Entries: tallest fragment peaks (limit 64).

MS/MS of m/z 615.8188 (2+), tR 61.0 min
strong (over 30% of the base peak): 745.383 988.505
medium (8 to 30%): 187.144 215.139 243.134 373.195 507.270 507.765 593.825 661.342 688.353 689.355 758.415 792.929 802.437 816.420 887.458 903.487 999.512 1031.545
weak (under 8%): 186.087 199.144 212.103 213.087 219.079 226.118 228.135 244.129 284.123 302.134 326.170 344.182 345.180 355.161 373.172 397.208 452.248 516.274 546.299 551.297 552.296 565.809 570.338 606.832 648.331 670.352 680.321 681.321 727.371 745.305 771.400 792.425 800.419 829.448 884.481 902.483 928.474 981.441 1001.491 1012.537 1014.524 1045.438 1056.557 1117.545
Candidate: IETAAPSGESLR 0.99
Modifications: none | Theoretical neutral mass: 1229.6252 Da | Intensity explained: 47% | Cleavages seen: 6 of 11 | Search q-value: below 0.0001 | From protein: Replication restart protein PriA (priA, Q8KD67) | Location: 253-264 | Species: Chlorobaculum tepidum | Neutral mass: 1229.623 Da
Marked peaks:
215.139  a2
226.118  internal TAA-H2O
243.134  b2
244.129  internal TAA
284.123  internal ETA-H2O
302.134  internal ETA
326.170  b3-H2O
344.182  b3
373.172  internal ETAA
373.195  y7++
397.208  b4-H2O
648.331  y6
745.383  y7
816.420  y8
887.458  y9
988.505  y10
1117.545  y11

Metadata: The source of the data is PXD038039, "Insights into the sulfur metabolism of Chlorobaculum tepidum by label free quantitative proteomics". The sample was prepared from Chlorobaculum tepidum TLS. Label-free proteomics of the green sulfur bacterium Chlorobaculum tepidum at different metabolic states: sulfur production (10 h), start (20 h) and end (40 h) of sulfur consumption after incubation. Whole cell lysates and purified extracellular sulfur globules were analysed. Sample conditions: material: whole cell lysate; time: 40 hours post incubation. Peptides were generated by digestion with trypsin. Spectra were acquired by HCD fragmentation.